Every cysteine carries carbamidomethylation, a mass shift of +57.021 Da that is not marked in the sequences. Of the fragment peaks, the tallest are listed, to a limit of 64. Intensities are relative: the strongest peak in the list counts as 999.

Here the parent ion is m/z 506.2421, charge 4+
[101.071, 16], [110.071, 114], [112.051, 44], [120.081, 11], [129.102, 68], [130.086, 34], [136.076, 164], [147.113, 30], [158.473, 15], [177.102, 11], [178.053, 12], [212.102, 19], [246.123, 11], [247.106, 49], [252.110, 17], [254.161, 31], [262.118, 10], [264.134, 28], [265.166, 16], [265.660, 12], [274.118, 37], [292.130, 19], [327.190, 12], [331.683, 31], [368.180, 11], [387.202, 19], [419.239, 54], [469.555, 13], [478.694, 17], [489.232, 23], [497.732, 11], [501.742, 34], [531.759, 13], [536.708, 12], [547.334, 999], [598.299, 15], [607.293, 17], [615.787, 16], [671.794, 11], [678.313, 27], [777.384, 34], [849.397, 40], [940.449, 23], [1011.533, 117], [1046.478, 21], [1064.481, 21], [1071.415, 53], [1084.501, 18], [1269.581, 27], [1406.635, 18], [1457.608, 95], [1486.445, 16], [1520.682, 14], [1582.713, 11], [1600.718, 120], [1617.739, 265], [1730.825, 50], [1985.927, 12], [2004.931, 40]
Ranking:
1. QYLPNHNAGSYDDPRFK [0.99]
Mods: none
Chemical formula: C90H128N26O28
Calculated mass: 2020.9391 Da
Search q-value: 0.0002
From protein: Polyamine aminopropyltransferase (speE, P66834)
Position in protein: 119-135
Precursor neutral mass: 2020.939 Da
Stretches of unproven order: Q1-Y2, N7-A8, G9-S10, P14-F16
Matched peaks: a(1)+ 101.071 | Imm-H 110.071 | Imm-F 120.081 | y(1)-H2O+ 129.102 | y(1)-NH3+ 130.086 | Imm-Y 136.076 | y(1)+ 147.113 | PN internal 212.102 | NH internal 252.110 | PR internal 254.161 | a(2)+ 264.134 | y(4)-NH3++ 265.660 | b(2)-H2O+ 274.118 | b(2)+ 292.130 | y(5)++ 331.683 | b(6)-H2O++ 368.180 | b(3)-H2O+ 387.202 | y(12)+++ 469.555 | b(9)-H2O++ 489.232 | precursor-H2O++++ 501.742 | y(4)+ 547.334 | b(5)-H2O+ 598.299 | b(12)-H2O++ 671.794 | y(6)+ 777.384 | b(7)-H2O+ 849.397 | y(7)+ 940.449 | b(10)-H2O+ 1064.481 | y(9)+ 1084.501 | y(11)+ 1269.581 | y(12)+ 1406.635 | b(13)-H2O+ 1457.608 | y(13)+ 1520.682 | y(14)-NH3+ 1600.718 | y(14)+ 1617.739 | y(15)+ 1730.825

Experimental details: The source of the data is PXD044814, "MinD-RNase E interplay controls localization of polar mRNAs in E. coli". The origin of the sample is Escherichia coli. Peptides were produced with trypsin as the protease. The mass spectrometer used for acquisition was Q Exactive Plus. Peaks come from MaxQuant's processed lists, in which most multiply charged fragments are given as 1+.